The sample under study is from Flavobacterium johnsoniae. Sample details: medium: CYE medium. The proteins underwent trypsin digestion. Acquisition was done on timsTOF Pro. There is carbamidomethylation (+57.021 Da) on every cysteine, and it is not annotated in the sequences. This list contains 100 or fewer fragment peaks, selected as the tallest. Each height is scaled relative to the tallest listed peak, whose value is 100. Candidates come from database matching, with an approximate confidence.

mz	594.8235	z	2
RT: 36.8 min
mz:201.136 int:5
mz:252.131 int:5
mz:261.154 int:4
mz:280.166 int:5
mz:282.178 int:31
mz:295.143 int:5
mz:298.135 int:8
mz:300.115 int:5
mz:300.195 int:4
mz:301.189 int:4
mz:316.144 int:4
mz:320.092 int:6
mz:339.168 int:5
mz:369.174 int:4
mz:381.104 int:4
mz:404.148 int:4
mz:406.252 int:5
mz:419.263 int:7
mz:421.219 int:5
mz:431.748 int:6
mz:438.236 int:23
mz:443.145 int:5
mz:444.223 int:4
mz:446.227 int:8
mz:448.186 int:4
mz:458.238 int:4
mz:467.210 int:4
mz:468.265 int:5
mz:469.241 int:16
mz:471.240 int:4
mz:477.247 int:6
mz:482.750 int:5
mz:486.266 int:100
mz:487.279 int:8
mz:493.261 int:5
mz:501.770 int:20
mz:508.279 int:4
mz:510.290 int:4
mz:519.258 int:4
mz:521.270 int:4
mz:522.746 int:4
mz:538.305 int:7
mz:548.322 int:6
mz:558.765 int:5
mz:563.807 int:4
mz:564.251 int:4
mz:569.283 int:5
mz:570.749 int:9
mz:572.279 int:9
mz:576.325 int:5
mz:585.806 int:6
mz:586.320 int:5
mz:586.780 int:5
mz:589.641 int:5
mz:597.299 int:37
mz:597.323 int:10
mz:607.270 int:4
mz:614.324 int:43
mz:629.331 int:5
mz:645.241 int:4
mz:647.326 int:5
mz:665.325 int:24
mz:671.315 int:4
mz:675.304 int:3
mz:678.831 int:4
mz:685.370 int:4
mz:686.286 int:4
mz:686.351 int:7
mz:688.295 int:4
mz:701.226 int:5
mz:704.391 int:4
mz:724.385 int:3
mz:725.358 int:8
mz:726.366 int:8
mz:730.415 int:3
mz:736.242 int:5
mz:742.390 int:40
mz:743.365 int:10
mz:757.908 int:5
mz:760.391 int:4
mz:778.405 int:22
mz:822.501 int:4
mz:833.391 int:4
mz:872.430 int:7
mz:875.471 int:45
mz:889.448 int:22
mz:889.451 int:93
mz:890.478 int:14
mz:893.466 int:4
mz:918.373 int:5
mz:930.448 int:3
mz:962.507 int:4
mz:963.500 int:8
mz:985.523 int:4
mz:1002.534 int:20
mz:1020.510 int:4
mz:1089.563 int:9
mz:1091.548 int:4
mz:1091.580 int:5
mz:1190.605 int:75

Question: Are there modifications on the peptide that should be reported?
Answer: No, nothing to report.

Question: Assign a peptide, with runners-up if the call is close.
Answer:
  VSIFQQPQNK 0.99

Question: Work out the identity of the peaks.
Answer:
  261.154 y2
  486.266 y4
  614.324 y5
  742.390 y6
  889.451 y7
  1002.534 y8
  501.770 y8++
  1089.563 y9
  300.195 b3
  469.241 y4-NH3
  597.299 y5-NH3
  725.358 y6-NH3
  872.430 y7-NH3
  493.261 y8-NH3++
  282.178 b3-H2O
  685.370 b6-H2O
  686.351 b6-NH3